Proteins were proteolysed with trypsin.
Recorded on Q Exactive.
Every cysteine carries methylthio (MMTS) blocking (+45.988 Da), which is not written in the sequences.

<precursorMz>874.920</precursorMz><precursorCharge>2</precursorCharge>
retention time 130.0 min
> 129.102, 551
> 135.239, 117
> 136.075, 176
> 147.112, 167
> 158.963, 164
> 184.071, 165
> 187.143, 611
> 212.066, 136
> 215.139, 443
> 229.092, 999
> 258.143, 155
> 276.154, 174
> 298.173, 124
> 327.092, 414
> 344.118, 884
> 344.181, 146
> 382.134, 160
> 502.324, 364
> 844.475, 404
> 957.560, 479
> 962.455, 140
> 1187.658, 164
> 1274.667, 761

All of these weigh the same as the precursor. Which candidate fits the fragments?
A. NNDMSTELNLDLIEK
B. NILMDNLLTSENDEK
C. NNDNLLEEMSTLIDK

Answer: A (NNDMSTELNLDLIEK).

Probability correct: 99%
Annotated peaks: 229.092 (b2) | 344.118 (b3) | 1274.667 (y11) | 129.102 (y1-H2O) | 957.560 (y8) | 327.092 (b3-NH3) | 844.475 (y7) | 502.324 (y4) | 276.154 (y2) | 147.112 (y1) | 1187.658 (y10) | 258.143 (y2-H2O) | 344.181 (int(TEL)) | 212.066 (b2-NH3)